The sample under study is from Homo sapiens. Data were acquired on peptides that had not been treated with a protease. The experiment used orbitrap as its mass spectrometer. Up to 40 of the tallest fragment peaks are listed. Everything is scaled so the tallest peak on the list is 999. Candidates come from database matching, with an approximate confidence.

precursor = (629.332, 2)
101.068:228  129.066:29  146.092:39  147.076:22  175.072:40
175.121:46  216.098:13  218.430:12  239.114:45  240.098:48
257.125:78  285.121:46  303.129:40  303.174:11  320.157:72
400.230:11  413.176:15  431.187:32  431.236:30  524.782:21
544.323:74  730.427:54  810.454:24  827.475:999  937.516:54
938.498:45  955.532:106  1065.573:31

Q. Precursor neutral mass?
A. It comes to 1256.649 Da, via (m/z − 1.00728) × 2.

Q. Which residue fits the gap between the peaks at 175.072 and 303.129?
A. Observed difference: 128.057. Matching residue: glutamine (Q). Residue mass: 128.059.

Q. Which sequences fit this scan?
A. SSQQPSVIQQR (firm, 99%)

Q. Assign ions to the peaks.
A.
| m/z | ion |
|---|---|
| 175.121 | y1 |
| 303.174 | y2 |
| 431.236 | y3 |
| 544.323 | y4 |
| 730.427 | y6 |
| 827.475 | y7 |
| 955.532 | y8 |
| 175.072 | b2 |
| 303.129 | b3 |
| 431.187 | b4 |
| 810.454 | y7-NH3 |
| 937.516 | y8-H2O |
| 938.498 | y8-NH3 |
| 1065.573 | y9-H2O |
| 285.121 | b3-H2O |
| 413.176 | b4-H2O |
| 147.076 | a2 |
| 216.098 | SQ internal |
| 257.125 | QQ internal |

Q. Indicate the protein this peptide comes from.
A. Zinc finger protein 609 (ZNF609, O15014), residues 954 to 964.

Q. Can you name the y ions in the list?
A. y1, y2, y3, y4, y6, y7 and y8.

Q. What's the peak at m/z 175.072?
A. The peak at m/z 175.072 is assigned to b2, which represents the first 2 residues (SS), charge 1+.